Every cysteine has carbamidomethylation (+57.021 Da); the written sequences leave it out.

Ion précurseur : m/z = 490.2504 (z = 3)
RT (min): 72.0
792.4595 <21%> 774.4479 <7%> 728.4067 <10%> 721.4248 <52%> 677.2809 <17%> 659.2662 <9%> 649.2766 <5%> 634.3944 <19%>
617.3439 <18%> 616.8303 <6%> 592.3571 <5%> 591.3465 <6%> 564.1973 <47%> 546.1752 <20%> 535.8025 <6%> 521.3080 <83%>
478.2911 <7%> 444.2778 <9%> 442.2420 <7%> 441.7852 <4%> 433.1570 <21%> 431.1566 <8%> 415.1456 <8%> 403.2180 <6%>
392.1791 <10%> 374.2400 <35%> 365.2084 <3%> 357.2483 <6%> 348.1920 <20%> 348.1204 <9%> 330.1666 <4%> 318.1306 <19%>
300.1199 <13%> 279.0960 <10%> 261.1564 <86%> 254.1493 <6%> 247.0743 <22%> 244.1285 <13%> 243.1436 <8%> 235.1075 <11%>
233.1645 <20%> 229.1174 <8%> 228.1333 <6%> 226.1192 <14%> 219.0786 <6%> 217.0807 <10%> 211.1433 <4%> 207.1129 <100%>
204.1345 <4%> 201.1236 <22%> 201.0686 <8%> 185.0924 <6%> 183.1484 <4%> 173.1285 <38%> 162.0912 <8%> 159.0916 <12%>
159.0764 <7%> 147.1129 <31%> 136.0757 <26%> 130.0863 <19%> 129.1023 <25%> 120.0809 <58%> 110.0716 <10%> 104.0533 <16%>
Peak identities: 147.1129 [y_1]; 261.1564 [y_2]; 374.2400 [y_3]; 521.3080 [y_4]; 634.3944 [y_5]; 721.4248 [y_6]; 792.4595 [y_7]; 247.0743 [b_2]; 348.1204 [b_3]; 564.1973 [b_5]; 677.2809 [b_6]; 129.1023 [y_1-H2O]; 130.0863 [y_1-NH3]; 243.1436 [y_2-H2O]; 244.1285 [y_2-NH3]; 774.4479 [y_7-H2O]; 431.1566 [b_4-H2O]; 659.2662 [b_6-H2O]; 219.0786 [a_2]; 159.0764 [int. AS]; 173.1285 [int. SI-CO]; 201.1236 [int. SI]; 217.0807 [int. DT]; 228.1333 [int. IN]; 229.1174 [int. DI]; 300.1199 [int. DTT-H2O]; 318.1306 [int. DTT]; 330.1666 [int. TDI]; 348.1920 [int. SIF]; 433.1570 [int. DTTD]; 104.0533 [imm(M)]; 120.0809 [imm(F)]
Best candidate: MDTTDIASIFINK
Estimated probability: 99%
Alternative assignments: n/a
Formula: C64H105N15O22S
Bonds covered: 10 of 12
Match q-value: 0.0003
From protein: non-specific serine/threonine protein kinase (PSYICH_LOCUS4557, A0A9P0CR31)
Species: Psylliodes chrysocephalus
Precursor neutral mass: 1467.729 Da
Order not shown by the fragments: M1-D2, T4-D5

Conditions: organism=Psylliodes chrysocephalus. Sample details: material: whole body, adult females (pool of 4). The protease used was trypsin. Peptides were fragmented with HCD and the spectra were recorded on Q Exactive.